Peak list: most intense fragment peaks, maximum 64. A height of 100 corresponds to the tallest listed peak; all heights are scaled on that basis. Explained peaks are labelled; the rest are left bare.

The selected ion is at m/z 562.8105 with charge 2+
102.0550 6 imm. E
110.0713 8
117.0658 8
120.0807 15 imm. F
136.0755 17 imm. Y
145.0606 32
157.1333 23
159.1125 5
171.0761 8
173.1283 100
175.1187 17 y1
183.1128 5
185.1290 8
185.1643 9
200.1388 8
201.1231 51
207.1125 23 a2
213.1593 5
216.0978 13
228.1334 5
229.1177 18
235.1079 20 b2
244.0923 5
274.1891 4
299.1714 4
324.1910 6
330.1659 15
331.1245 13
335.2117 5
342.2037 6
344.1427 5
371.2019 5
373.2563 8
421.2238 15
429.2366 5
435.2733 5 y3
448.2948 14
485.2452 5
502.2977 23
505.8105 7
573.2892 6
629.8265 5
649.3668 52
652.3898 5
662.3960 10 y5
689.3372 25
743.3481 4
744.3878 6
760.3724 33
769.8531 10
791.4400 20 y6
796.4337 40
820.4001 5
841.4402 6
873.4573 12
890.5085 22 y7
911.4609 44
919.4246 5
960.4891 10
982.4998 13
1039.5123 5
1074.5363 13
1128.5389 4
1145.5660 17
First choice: AYVENIFLR - almost certain
PTMs: none
Calculated monoisotopic mass: 1123.6026 Da
Precursor mass error: +3.4 ppm
Share of listed intensity explained: 17%
Bond coverage: 5 of 8
Neutral mass: 1123.606 Da
Probable co-eluting peptide: SLEVIANSLAGFNHSK, charge 3, m/z 562.96; its peaks: b2 201.1231, b3 330.1659, y3 371.2019, b4 429.2366, y4 485.2452, y6 689.3372, y7 760.3724, y8 873.4573, y9 960.4891, y10 1074.5363, y11 1145.5660

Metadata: The proteins were cleaved with trypsin. Acquisition: HCD on Orbitrap Exploris 480.